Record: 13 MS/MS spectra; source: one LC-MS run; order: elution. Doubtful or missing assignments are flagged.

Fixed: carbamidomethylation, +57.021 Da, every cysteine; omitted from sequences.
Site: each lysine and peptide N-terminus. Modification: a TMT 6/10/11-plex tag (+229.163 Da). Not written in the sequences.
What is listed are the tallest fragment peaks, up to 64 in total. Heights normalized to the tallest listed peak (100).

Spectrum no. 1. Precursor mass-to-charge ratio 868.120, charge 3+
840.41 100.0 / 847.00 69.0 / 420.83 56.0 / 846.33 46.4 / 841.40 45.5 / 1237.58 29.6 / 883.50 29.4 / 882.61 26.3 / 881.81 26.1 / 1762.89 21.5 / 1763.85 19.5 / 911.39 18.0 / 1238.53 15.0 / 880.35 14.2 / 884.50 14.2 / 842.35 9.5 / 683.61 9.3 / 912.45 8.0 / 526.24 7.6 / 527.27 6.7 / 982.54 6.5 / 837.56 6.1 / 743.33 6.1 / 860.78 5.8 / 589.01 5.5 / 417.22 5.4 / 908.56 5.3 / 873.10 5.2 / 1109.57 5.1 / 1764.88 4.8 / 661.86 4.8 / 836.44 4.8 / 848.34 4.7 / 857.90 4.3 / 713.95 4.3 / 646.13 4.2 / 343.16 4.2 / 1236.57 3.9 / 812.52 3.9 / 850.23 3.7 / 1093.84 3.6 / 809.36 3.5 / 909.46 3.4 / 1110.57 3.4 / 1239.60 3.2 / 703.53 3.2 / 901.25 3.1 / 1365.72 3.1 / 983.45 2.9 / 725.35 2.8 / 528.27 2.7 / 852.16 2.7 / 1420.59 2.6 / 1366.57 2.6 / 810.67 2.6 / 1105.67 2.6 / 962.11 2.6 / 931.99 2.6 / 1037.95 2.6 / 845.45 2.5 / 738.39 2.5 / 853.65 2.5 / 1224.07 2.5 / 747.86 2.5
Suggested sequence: LPSPTSAPQ(+0.98)QPASQAAPPTQGQGR
Reliability: likely
Next best: LPSPTSAPQQ(+0.98)PASQAAPPTQGQGR (long shot)
The peaks do not settle the modification site.
Source protein: Synapsin-1 (SYN1, P17600)
Position in protein: 508-531
Peak labels, assuming the first: y4 = 417.22, y8^2 = 420.83, y14^2 = 683.61, b12^2 = 703.53, y7 = 743.33, y15^2 = 747.86, b6 = 812.52, b15-H2O^2 = 837.56, y8 = 840.41, y8+i = 841.40, b15^2 = 846.33, b16-H2O^2 = 873.10, b16^2 = 881.81, b7 = 883.50, b7+i = 884.50, y9 = 911.39, y9+i = 912.45, y10 = 982.54, y10+i = 983.45, b9 = 1109.57, b10 = 1237.58, b10+i = 1238.53, y14 = 1365.72, y14+i = 1366.57, b16 = 1762.89, b16+i = 1763.85

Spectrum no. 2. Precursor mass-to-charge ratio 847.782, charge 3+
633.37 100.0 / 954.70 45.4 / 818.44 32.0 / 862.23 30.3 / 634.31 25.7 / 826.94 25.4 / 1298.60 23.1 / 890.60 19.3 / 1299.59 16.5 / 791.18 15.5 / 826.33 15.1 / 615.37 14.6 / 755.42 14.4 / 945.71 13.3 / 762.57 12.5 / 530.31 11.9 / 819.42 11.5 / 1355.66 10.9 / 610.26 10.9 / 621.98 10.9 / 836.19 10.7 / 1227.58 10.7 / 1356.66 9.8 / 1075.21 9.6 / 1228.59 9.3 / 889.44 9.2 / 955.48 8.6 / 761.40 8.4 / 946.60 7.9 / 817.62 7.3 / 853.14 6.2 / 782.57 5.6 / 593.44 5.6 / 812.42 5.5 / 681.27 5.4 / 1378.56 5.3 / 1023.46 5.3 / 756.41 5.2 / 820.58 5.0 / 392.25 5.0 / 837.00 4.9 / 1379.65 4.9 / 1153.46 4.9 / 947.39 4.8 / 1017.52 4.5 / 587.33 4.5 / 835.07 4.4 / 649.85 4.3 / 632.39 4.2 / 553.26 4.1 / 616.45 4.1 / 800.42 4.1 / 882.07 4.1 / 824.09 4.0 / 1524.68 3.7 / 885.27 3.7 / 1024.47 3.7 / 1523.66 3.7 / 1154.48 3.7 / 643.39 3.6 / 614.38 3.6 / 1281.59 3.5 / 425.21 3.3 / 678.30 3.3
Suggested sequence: VAMSKEQYQQQQQWGSR selected as M+1
Reliability: toss-up
Peak labels: y5-H2O = 615.37, y5-H2O+i = 616.45, y5 = 633.37, y5+i = 634.31, y6 = 761.40, b9^2 = 762.57, b10-H2O^2 = 817.62, b10^2 = 826.94, y7 = 889.44, b11^2 = 890.60, b12-H2O^2 = 945.71, b12^2 = 954.70, y8 = 1017.52, b9 = 1523.66, b9+i = 1524.68

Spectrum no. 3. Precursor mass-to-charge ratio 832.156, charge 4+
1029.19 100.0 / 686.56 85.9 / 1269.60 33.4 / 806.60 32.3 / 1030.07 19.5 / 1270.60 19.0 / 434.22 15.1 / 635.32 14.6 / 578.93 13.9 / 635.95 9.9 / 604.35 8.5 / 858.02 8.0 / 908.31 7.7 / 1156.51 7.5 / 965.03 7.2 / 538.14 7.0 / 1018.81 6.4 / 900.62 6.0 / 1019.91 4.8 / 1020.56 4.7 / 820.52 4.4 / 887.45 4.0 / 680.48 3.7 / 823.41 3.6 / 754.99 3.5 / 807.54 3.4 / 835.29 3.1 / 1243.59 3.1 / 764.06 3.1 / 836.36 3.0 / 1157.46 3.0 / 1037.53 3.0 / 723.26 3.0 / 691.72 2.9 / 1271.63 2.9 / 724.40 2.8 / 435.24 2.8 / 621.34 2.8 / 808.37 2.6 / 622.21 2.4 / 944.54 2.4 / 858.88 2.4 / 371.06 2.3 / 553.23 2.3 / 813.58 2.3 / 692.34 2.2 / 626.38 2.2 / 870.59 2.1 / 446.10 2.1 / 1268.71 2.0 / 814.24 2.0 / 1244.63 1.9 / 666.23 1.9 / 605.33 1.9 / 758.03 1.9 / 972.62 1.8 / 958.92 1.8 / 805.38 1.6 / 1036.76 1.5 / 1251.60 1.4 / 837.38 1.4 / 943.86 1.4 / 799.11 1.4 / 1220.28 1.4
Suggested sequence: GFP(+15.99)GP(+15.99)P(+15.99)GPDGLP(+15.99)GSMGPP(+15.99)GTP(+15.99)SVDHGFLVTR
Reliability: toss-up
Next best: GFP(+15.99)GPP(+15.99)GP(+15.99)DGLP(+15.99)GSMGPP(+15.99)GTP(+15.99)SVDHGFLVTR (long shot)
The peaks do not settle the modification site.
Peak labels, assuming the first: b2 = 434.22, b2+i = 435.24, b10^2 = 578.93, b4 = 604.35, b4+i = 605.33, y5 = 635.32, y20^3 = 686.56, y6 = 692.34, y15^2 = 806.60, b16^2 = 858.02, b7 = 887.45, y17^2 = 900.62, y8 = 944.54, y20^2 = 1029.19, b10 = 1156.51, b10+i = 1157.46, y11 = 1243.59, y11+i = 1244.63, b11 = 1269.60, b11+i = 1270.60

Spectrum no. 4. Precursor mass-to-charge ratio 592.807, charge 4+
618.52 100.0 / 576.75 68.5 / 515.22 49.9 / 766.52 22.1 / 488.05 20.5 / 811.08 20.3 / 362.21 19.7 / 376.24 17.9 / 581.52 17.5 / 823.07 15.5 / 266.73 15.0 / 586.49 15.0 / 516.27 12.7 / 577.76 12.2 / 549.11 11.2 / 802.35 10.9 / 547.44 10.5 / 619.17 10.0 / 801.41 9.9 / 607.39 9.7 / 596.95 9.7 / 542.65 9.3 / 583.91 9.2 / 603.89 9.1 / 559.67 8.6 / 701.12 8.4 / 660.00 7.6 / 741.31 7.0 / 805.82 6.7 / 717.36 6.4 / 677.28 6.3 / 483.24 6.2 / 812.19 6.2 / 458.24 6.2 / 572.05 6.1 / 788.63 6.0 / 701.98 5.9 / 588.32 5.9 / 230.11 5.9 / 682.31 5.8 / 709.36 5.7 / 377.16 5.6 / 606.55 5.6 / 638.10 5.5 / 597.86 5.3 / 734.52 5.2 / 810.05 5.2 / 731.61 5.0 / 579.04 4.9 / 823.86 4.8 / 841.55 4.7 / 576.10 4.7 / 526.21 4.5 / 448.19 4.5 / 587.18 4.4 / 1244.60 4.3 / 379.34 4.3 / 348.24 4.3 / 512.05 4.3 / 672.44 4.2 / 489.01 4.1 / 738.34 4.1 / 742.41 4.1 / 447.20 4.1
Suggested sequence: GLDAHLEQIFQEAHGM(+15.99)VAR selected as M+1
Reliability: near certain
Calculated monoisotopic mass: 2366.2004 Da
Source protein: Spectrin beta chain, erythrocytic (SPTB, P11277)
Position in protein: 688-706
Peak labels: b5^2 = 362.21, y7^2 = 379.34, b7^2 = 483.24, b3 = 515.22, b3+i = 516.27, b8^2 = 547.44, y5 or y14^3 = 549.11, y10^2 = 581.52, b4 = 586.49, b9^2 = 603.89, y16^3 = 618.52, b10^2 = 677.28, b11^2 = 741.31, y13^2 = 766.52, b12^2 = 805.82, y14^2 = 823.07, b13^2 = 841.55

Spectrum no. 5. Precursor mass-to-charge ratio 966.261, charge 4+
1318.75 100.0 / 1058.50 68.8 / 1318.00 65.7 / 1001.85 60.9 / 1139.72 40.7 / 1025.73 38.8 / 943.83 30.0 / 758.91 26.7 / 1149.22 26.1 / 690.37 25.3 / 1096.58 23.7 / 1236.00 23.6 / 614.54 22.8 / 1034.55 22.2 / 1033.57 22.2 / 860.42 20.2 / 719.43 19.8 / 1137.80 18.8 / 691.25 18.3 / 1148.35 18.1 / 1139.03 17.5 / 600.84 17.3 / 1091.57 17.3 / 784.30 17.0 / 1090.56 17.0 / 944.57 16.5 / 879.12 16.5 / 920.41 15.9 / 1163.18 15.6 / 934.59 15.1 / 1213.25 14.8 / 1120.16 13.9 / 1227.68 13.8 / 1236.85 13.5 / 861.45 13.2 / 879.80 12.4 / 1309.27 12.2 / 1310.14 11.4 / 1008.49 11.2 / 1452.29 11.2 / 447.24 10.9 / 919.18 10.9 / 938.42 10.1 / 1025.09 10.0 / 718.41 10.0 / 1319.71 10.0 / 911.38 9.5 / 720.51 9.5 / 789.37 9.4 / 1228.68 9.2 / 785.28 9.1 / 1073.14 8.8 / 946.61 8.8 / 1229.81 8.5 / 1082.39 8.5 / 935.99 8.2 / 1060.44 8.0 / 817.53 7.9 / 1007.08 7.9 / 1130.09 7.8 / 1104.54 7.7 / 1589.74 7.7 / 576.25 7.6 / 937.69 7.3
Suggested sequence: unidentified

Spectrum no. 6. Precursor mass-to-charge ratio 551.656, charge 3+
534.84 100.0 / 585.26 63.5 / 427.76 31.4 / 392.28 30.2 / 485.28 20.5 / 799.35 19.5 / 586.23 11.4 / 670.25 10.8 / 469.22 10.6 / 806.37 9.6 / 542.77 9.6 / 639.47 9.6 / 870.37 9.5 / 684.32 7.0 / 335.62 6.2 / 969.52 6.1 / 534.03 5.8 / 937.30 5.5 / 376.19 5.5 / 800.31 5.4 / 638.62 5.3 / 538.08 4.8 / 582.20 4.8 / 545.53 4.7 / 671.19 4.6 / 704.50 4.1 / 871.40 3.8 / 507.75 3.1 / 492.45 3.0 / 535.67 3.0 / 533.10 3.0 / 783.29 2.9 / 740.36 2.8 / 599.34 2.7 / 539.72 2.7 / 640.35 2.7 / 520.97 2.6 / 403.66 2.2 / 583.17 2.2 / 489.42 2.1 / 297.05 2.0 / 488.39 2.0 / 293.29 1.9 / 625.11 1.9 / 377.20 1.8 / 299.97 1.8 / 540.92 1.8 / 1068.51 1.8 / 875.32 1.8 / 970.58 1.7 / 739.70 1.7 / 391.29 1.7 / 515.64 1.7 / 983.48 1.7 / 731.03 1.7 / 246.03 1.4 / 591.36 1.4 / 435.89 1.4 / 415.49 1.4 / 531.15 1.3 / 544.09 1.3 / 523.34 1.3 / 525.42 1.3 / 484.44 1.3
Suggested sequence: ALNAALADVPELAR
Reliability: near certain
Calculated monoisotopic mass: 1651.9460 Da
Source protein: 1,4-alpha-glucan-branching enzyme (GBE1, Q04446)
Position in protein: 17-30
Peptide ends: one end was not made by the enzyme
Peak labels: b6^2 = 392.28, b7^2 = 427.76, b8^2 = 485.28, y9^2 = 492.45, b9^2 = 534.84, b4-NH3 = 582.20, y5 = 585.26, y5+i = 586.23, b4 = 599.34, b5 = 670.25, b5+i = 671.19, y6 = 684.32, b12^2 = 704.50, b6 = 783.29, y7 = 799.35, y7+i = 800.31, y8 = 870.37, y8+i = 871.40, b8 = 969.52, b8+i = 970.58, y9 = 983.48, b9 = 1068.51

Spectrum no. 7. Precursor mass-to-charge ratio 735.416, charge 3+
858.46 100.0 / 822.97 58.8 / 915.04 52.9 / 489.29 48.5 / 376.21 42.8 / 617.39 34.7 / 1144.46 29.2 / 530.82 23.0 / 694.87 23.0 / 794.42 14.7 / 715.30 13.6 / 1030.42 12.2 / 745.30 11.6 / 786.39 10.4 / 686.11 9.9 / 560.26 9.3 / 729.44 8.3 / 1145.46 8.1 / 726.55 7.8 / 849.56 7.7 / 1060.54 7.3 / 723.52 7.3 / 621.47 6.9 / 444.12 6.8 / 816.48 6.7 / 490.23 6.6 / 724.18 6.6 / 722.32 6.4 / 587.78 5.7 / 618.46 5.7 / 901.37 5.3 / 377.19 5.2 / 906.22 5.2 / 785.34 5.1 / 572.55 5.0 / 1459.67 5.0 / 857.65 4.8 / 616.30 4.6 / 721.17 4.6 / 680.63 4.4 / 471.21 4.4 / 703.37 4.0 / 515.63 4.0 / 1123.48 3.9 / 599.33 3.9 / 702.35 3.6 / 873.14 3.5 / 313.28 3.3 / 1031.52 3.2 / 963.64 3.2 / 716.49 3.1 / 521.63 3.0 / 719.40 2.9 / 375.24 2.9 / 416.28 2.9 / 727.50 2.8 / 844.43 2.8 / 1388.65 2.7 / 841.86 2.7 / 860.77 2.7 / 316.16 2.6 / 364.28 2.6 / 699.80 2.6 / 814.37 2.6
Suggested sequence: SVSLVADENPFAQGALK
Reliability: near certain
Calculated monoisotopic mass: 2203.2254 Da
Source protein: Gelsolin (GSN, P06396)
Position in protein: 311-327
Peptide ends: one end was not made by the enzyme
Peak labels: y1 = 376.21, y1+i = 377.19, b2 = 416.28, y2-H2O = 471.21, y2 = 489.29, y2+i = 490.23, y8^2 = 530.82, y3 = 560.26, y9^2 = 587.78, y4-H2O = 599.33, b4 = 616.30, y4 = 617.39, y4+i = 618.46, b11-H2O^2 = 686.11, b11^2 = 694.87, b5 = 715.30, b5+i = 716.49, precursor-H2O^3 = 729.44, y5 or y12^2 = 745.30, b13-H2O^2 = 785.34, b6 = 786.39, b13^2 = 794.42, y6 = 816.48, b14^2 = 822.97, b15^2 = 858.46, b7 = 901.37, b16^2 = 915.04, y7 = 963.64, b8 = 1030.42, b8+i = 1031.52, y8 = 1060.54, b9 = 1144.46, b9+i = 1145.46, b11 = 1388.65, b12 = 1459.67

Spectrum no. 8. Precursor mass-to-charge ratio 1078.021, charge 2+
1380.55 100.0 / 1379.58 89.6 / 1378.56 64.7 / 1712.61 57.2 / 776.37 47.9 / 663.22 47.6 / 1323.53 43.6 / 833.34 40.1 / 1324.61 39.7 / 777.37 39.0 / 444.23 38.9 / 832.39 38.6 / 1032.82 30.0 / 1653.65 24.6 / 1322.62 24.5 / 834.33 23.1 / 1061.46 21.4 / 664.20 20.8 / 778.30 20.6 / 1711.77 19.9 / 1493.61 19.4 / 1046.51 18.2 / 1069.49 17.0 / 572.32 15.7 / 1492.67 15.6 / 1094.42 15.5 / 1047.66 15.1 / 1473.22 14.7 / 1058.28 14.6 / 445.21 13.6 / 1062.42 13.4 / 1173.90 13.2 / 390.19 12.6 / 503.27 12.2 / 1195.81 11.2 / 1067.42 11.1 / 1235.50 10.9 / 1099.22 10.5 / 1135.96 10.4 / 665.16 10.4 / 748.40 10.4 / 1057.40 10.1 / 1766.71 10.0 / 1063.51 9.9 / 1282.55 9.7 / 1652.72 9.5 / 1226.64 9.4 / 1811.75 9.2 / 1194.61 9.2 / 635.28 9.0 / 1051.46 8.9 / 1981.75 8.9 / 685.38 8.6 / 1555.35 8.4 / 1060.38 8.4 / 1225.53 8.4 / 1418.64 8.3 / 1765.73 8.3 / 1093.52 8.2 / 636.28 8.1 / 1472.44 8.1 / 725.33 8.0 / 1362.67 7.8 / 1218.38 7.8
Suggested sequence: CLCLPGYGGDLCDVGLR selected as M+1
Reliability: very likely
Calculated monoisotopic mass: 2153.0271 Da
Source protein: Brevican core protein (BCAN, Q96GW7)
Position in protein: 670-686
Peak labels: b1 = 390.19, y4 = 444.23, y4+i = 445.21, b2 = 503.27, a3 = 635.28, b3 = 663.22, b3+i = 664.20, a4 = 748.40, b4 = 776.37, y7 = 832.39, y10 = 1061.46, y10+i = 1062.42, b7 = 1093.52, b10 = 1322.62, y13 = 1378.56

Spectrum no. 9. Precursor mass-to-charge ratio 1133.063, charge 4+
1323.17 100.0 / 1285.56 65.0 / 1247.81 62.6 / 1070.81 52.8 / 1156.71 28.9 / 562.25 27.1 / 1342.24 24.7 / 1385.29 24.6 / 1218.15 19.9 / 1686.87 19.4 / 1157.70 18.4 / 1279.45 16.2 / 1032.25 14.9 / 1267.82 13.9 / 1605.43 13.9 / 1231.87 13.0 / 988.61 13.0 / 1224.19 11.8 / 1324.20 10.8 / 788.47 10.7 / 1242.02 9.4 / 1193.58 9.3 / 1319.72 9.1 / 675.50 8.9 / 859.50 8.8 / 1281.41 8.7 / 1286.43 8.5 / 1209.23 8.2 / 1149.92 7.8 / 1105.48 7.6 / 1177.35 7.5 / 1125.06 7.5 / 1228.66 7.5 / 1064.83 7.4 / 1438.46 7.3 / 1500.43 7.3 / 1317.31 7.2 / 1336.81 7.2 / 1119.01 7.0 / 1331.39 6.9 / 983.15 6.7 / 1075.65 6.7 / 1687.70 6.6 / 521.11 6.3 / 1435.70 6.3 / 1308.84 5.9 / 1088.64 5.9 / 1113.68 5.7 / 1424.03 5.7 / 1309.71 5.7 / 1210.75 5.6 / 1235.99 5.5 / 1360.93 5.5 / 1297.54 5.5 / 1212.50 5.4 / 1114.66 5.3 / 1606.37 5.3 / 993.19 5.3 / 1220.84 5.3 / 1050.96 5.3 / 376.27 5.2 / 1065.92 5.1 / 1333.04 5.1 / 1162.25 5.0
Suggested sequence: LGGLVQPHDGQCHLNEANEYTASNQMDYPSLALLGEK selected as M+1
Reliability: very likely
Calculated monoisotopic mass: 4527.2204 Da
Source protein: Integrin beta-5 (ITGB5, P18084)
Position in protein: 289-325
Peak labels: y1 = 376.27, y3 = 562.25, y4 = 675.50, y5 = 788.47, y6 = 859.50, b25^3 = 988.61, b16^2 = 993.19, b26^3 = 1032.25, b27^3 = 1070.81, y9 = 1156.71, y9+i = 1157.70, b31^3 = 1224.19, b20^2 = 1231.87, b32^3 = 1247.81, b33^3 = 1285.56, y10 = 1319.72, b34^3 = 1323.17, b35^3 = 1342.24, y23-H2O^2 or b36^3 = 1385.29, b27^2 = 1605.43, b28^2 = 1686.87

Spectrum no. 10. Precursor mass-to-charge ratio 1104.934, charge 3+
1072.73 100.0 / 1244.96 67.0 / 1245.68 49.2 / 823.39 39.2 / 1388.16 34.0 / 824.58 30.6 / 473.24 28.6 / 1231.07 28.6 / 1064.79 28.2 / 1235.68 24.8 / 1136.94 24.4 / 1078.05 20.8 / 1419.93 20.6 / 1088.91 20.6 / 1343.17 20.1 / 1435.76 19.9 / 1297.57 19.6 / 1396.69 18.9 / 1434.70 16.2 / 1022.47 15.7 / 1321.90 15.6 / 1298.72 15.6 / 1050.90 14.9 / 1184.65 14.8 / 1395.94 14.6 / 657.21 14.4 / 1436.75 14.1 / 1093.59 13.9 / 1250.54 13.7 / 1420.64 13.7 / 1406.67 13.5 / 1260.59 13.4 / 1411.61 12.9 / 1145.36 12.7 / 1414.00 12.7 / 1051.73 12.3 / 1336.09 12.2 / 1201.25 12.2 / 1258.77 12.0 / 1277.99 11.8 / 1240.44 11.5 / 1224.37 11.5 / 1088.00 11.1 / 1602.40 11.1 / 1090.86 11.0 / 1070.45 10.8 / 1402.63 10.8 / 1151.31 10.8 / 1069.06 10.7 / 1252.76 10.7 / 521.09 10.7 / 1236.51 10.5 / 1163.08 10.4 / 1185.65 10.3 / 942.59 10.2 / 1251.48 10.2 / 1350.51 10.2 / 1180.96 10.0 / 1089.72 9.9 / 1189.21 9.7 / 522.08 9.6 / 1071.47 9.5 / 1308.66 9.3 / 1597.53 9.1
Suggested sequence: QVAVAELLENVGQVNEHDGGAQPGPVPK selected as M+2
Reliability: likely
Peak labels: y2 = 473.24, y6 = 823.39, y8 = 1022.47, b18^2 = 1088.00, b20^2 = 1145.36, b21^2 = 1180.96, b22-H2O^2 = 1235.68, b22^2 = 1244.96, b24^2 = 1321.90, y24^2 = 1343.17, b26^2 = 1419.93, b12-H2O = 1434.70, b12-NH3 = 1435.76, b12-NH3+i = 1436.75

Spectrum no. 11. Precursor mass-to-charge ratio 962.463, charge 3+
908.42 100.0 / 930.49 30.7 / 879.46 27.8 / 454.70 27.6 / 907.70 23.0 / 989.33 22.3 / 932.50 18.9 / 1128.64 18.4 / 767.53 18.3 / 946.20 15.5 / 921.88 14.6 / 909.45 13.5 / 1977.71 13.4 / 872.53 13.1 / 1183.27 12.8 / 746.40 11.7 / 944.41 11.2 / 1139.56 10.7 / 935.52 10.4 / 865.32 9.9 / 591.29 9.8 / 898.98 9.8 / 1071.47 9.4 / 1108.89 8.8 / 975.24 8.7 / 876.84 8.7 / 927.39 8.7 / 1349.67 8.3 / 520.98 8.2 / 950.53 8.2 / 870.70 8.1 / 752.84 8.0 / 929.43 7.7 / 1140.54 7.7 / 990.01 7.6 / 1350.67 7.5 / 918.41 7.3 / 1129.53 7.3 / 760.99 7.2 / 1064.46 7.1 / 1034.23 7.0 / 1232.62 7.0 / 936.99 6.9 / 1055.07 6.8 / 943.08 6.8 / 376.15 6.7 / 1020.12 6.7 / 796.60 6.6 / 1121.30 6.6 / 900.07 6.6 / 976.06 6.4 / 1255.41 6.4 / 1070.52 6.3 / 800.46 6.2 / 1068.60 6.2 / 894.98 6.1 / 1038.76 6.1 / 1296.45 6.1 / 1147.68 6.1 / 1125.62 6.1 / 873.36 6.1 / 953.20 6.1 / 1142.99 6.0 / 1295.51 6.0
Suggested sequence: NECLWTDM(+15.99)LSN(+0.98)FGYPGYQSK
Reliability: toss-up
Next best: NECLWTDM(+15.99)LSNFGYPGYQSK selected as M+1 (long shot)
A deamidated peptide is hard to tell from a heavier isotope of the unmodified one.
Peak labels, assuming the first: y1 = 376.15, y6^2 = 454.70, y3 = 591.29, b4 = 746.40, b12^2 = 879.46, b13-H2O^2 = 898.98, b13^2 = 907.70, y6 = 908.42, y6+i = 909.45, y14^2 = 927.39, b5 = 932.50, b14^2 = 989.33, y16^2 = 1070.52, y7 = 1071.47, y8 = 1128.64, y8+i = 1129.53, b19^2 = 1255.41, b8 = 1295.51, b8+i = 1296.45, b14 = 1977.71

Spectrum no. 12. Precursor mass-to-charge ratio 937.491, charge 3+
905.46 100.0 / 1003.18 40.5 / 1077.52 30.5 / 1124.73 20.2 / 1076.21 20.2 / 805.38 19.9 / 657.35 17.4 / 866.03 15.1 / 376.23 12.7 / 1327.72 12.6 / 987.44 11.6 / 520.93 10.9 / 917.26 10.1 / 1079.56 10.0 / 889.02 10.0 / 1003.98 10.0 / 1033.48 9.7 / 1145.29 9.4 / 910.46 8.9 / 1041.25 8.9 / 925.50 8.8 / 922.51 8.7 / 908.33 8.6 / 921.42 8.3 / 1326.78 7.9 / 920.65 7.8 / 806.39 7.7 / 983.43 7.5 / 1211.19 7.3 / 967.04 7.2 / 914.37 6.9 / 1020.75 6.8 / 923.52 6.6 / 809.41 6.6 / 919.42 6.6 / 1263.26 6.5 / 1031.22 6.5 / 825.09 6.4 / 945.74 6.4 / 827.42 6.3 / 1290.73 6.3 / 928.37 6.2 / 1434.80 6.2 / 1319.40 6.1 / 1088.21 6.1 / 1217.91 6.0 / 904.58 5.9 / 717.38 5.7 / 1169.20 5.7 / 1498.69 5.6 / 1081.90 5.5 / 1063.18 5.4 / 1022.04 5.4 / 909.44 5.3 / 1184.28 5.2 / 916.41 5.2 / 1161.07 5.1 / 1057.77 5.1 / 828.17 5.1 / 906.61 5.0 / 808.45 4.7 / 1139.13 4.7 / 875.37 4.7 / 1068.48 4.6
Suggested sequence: CFVLSQDLAIRDELDGGEWK selected as M+1
Reliability: near certain
Calculated monoisotopic mass: 2808.4522 Da
Source protein: Integrin alpha-7 (ITGA7, Q13683)
Position in protein: 163-182
Peak labels: y1 = 376.23, y10^2 = 717.38, y5 = 805.38, y5+i = 806.39, a5 = 808.45, y12^2 = 809.41, y13^2 = 866.03, b13^2 = 889.02, b14^2 = 945.74, y15^2 = 987.44, b15^2 = 1003.18, y16^2 = 1031.22, y7 = 1033.48, b7 = 1079.56, b18^2 = 1124.73

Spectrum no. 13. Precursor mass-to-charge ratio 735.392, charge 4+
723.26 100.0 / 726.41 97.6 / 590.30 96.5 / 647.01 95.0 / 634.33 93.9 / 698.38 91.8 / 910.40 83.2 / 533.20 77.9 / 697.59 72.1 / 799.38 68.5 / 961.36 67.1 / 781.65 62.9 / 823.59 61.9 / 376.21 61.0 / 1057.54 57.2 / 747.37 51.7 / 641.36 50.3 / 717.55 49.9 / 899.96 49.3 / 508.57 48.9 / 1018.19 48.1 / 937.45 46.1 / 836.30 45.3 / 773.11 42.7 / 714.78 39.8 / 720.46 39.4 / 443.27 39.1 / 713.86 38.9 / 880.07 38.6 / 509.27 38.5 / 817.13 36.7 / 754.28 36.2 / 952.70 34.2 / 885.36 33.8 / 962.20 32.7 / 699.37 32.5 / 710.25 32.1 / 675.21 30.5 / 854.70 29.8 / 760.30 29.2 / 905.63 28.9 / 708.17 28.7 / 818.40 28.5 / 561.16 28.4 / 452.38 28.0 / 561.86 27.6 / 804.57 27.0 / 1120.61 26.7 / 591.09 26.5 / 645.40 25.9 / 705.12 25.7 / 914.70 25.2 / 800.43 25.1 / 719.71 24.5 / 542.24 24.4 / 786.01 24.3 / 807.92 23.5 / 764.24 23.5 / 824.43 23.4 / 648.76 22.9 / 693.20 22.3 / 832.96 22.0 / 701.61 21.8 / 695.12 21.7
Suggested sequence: QGAACSVLYLTSVETESLTGPQAVAR selected as M+1
Reliability: very likely
Calculated monoisotopic mass: 2936.5116 Da
Source protein: Tensin-2 (TNS2, Q63HR2)
Position in protein: 1272-1297
Peak labels: b7^2 = 452.38, y6 = 641.36, y7 = 698.38, y7+i = 699.37, y15^2 = 773.11, y8 = 799.38, y8+i = 800.43, b6 = 804.57, y16^2 = 823.59, y17^2 = 880.07, b15^2 = 905.63, y19^2 = 1018.19, b19^2 = 1120.61

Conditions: The sample under study is from Homo sapiens. Digestion was done with trypsin. Spectra were acquired by CID fragmentation; the instrument was Orbitrap Fusion. Fragment masses are of low resolution, good to about 0.5 m/z.